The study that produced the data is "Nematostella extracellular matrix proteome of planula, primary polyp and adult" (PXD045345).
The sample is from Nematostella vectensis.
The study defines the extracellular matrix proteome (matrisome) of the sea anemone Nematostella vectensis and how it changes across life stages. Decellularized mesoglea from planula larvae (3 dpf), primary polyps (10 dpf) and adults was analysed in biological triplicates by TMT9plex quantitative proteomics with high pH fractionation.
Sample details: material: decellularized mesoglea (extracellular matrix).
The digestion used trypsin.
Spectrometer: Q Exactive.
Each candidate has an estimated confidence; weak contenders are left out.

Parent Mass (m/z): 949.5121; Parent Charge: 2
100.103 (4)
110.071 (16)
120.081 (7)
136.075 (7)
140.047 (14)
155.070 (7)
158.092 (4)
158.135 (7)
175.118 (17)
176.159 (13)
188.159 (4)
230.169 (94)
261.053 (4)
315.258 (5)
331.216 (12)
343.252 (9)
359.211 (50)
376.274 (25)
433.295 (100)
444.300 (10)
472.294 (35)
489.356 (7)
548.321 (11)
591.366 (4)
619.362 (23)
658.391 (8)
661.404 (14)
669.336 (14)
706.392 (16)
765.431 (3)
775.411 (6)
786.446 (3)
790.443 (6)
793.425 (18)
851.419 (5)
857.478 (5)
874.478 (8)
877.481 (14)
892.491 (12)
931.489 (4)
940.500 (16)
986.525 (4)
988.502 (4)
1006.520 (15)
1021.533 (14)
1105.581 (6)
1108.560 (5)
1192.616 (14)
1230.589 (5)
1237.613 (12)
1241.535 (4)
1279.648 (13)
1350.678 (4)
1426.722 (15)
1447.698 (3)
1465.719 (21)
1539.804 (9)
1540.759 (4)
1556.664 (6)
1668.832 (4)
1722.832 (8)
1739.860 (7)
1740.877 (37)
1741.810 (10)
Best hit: (+229.16)-EIFSSVESEIDGK(+229.16) - 99%
Molecular formula: C78[13C]8H138N16[15N]2O29
Theoretical neutral mass: 1897.0086 Da
Mass error: +0.5 ppm
Share of listed intensity explained: 71%
Bonds covered: 12 of 12
Order not shown by the fragments: none
Interpreted peaks: 376.274 [y1], 433.295 [y2], 548.321 [y3], 661.404 [y4], 790.443 [y5], 877.481 [y6], 1006.520 [y7], 1105.581 [y8], 1192.616 [y9], 1279.648 [y10], 1426.722 [y11], 1539.804 [y12], 359.211 [b1], 472.294 [b2], 619.362 [b3], 706.392 [b4], 793.425 [b5], 892.491 [b6], 1021.533 [b7], 1108.560 [b8], 1237.613 [b9], 1465.719 [b11], 988.502 [y7-18], 775.411 [b5-18], 874.478 [b6-18], 1447.698 [b11-18], 331.216 [a1], 444.300 [a2], 591.366 [a3], 765.431 [a5], 940.500 [p-18^2], 120.081 [immonium F], 230.169 [tag ion]